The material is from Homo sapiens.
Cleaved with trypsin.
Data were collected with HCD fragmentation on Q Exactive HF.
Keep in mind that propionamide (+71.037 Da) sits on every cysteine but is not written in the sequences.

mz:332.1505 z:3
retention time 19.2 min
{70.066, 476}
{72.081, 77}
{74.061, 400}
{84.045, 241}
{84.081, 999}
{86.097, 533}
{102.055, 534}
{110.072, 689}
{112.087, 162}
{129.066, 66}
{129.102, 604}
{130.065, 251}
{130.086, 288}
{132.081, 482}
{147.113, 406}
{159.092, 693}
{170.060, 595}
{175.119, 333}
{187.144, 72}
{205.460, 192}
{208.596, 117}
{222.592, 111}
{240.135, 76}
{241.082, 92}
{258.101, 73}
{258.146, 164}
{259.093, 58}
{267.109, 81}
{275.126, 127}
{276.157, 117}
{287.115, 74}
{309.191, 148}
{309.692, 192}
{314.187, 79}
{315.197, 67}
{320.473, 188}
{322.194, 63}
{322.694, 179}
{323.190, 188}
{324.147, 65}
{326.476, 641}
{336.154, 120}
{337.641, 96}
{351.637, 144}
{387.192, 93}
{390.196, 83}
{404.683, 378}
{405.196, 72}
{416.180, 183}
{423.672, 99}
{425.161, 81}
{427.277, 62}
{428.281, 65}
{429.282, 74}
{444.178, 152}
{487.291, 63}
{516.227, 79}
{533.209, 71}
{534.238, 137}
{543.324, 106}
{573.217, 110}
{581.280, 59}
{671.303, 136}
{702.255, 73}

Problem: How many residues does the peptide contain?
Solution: Peptide length = 7 residues.

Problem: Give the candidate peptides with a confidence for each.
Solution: WHHEEEK (99%)

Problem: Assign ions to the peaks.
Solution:
74.061: y1²⁺
84.045: imm. E-H2O
84.081: imm. K-NH3
102.055: imm. E
110.072: imm. H
129.102: y1-H2O
130.086: y1-NH3
147.113: y1
159.092: imm. W
258.146: y2-H2O
276.157: y2
324.147: b2
326.476: precursor-NH3³⁺
336.154: y5²⁺
387.192: y3-H2O
404.683: y6²⁺
405.196: y3
516.227: y4-H2O
533.209: internal HHEE
534.238: y4
671.303: y5

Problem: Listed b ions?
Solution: b2.